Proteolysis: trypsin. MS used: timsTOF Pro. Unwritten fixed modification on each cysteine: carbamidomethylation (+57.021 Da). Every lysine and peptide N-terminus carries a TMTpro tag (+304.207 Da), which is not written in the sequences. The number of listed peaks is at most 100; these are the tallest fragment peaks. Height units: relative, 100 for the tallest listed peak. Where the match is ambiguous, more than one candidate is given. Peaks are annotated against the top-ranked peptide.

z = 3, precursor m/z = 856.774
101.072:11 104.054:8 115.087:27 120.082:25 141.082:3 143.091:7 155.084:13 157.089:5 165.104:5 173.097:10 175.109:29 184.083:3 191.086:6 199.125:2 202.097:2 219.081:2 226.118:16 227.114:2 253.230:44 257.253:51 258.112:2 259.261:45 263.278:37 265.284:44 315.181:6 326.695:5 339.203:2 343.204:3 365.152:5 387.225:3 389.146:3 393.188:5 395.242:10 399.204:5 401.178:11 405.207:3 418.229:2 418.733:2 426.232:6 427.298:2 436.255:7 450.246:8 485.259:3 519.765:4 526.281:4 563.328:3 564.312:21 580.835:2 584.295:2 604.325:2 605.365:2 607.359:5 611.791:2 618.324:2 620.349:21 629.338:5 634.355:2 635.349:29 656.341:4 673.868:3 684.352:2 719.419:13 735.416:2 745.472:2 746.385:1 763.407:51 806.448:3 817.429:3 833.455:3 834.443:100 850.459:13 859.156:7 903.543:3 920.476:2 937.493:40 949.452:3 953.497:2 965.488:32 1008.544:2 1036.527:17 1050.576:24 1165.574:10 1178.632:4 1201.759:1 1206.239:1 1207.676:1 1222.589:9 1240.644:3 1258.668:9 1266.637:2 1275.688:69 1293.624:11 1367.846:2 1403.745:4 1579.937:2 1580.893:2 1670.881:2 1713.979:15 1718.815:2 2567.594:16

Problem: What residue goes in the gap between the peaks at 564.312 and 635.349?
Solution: The interval measures 71.037 and matches alanine (A), residue mass 71.037.

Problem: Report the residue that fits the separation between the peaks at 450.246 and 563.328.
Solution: The interval measures 113.082 and matches leucine or isoleucine (L/I), residue mass 113.084.

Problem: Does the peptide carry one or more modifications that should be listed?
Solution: No, there is none to report.

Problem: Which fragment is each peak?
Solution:
ion	m/z
y3 +FQR	450.25
y4 +L	563.33
y5 +G	620.35
y6 +V	719.42
y7 +M	850.46
y8 +S	937.49
y9 +L	1050.58
y10 +Q	1178.63
y11 +P	1275.69
y12 2+ +A	673.87
y13 +G	1403.75
b1 +M	436.26
b2 +Q	564.31
b3 +A	635.35
b4 +Q	763.41
b5 +A	834.44
b6 +M	965.49
b7 +A	1036.53
b8 +E	1165.57
b9 +G	1222.59
b10 +A	1293.62
y8-NH3	920.48
y11-NH3	1258.67
y11-H2O 2+	629.34
b3-NH3	618.32
b4-NH3	746.39
a3	607.36
a4	735.42
a5	806.45
SM-CO internal	191.09
SM internal	219.08
PQ internal	226.12
PQL internal	339.20
MAEG internal	389.15
PQLS internal	426.23
PQLSMV internal	656.34
immonium Q	101.07
immonium M	104.05
immonium F	120.08

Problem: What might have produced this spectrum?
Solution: {"MQAQAMAEGAPQLSMVGLFQR": 0.99}

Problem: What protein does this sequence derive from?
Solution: Mitochondrial adenyl nucleotide antiporter SLC25A24 (Slc25a24, A0A8C2MCZ0), residues 411 to 431; the same sequence is also encoded elsewhere (other genes: 1).